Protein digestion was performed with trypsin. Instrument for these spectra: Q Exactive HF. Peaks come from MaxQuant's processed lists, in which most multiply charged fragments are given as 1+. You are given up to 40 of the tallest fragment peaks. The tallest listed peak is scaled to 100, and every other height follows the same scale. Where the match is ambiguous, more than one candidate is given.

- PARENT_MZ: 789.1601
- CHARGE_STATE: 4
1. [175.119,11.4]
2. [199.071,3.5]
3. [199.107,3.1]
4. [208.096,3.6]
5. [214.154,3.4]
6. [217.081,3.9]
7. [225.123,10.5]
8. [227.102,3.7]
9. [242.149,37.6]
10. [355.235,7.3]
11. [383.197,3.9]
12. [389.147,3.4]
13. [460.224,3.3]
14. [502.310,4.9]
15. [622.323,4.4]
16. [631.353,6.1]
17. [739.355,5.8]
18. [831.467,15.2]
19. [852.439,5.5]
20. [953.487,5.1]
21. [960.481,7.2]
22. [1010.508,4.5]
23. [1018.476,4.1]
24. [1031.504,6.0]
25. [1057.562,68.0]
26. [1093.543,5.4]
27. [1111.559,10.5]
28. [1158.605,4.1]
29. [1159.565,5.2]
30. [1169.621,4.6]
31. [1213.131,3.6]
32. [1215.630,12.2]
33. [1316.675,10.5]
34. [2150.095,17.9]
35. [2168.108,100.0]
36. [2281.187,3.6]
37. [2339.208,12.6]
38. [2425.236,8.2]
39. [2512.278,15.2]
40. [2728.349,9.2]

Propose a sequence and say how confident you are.
IQIASESSGIPERPC[Carbamidomethyl]VLTGTPESIEQAKR
P(correct): 99%
Could also be: none close

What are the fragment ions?
m/z 175.119: y1
m/z 502.310: y4
m/z 631.353: y5
m/z 831.467: y7
m/z 1057.562: y9
m/z 1158.605: y10
m/z 1215.630: y11
m/z 1316.675: y12
m/z 2168.108: y19
m/z 2281.187: y20
m/z 1169.621: y21²⁺
m/z 2425.236: y22
m/z 1213.131: y22²⁺
m/z 2512.278: y23
m/z 2728.349: y25
m/z 242.149: b2
m/z 355.235: b3
m/z 2150.095: y19-H2O
m/z 225.123: b2-NH3
m/z 214.154: a2
m/z 199.071: internal-SE-H2O
m/z 199.107: internal-TP
m/z 217.081: internal-SE
m/z 227.102: internal-PE
m/z 739.355: internal-PERPC[Carbamidomethyl]V

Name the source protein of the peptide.
Far upstream element-binding protein 3 isoform X3 (Fubp3, A0A9J7G9H8), residues 111 to 139.